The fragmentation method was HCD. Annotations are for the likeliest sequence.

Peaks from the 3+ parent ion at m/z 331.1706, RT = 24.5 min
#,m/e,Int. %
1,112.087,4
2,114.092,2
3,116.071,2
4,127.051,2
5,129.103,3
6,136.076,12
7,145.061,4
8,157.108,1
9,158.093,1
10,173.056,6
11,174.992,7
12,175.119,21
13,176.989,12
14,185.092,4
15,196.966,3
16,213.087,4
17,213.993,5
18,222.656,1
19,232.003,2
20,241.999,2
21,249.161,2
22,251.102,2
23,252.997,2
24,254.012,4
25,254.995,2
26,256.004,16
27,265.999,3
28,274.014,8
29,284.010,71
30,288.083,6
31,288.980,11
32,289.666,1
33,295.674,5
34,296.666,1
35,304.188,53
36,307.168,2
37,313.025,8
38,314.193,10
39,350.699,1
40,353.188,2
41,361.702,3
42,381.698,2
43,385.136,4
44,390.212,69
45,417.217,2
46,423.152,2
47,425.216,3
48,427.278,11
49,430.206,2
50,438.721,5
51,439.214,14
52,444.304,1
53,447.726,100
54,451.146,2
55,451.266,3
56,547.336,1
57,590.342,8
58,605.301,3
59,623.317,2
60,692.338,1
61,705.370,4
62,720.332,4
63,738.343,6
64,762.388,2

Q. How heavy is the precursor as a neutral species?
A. With 1.00728 as the proton mass, (m/z − 1.00728) × 3 = 990.490 Da.

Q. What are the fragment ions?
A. 175.119 (y1 +R), 444.304 (y3 +IR), 222.656 (y3^2), 304.188 (y4^2 +Y), 361.702 (y5^2 +D), 390.212 (y6^2 +G), 447.726 (y7^2 +N[Deamidated]), 213.087 (b2 +PN[Deamidated]), 385.136 (b4 +GD), 157.108 (y1-H2O), 158.093 (y1-NH3), 314.193 (y2-NH3), 427.278 (y3-NH3), 590.342 (y4-NH3), 295.674 (y4-NH3^2), 705.370 (y5-NH3), 353.188 (y5-NH3^2), 762.388 (y6-NH3), 381.698 (y6-NH3^2), 438.721 (y7-H2O^2), 439.214 (y7-NH3^2), 185.092 (a2), 145.061 (int N[Deamidated]G-CO), 173.056 (int N[Deamidated]G), 288.083 (int N[Deamidated]GD), 451.146 (int N[Deamidated]GDY), 112.087 (imm. R-NH3), 136.076 (imm. Y)

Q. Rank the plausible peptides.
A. PN[Deamidated]GDYIRR
Confidence in the match: firm

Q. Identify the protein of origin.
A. Cryptochrome-1 (CRY1, Q16526), residues 424 to 431.

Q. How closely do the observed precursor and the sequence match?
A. The deviation from the calculated m/z of 331.1700 is +1.7 ppm.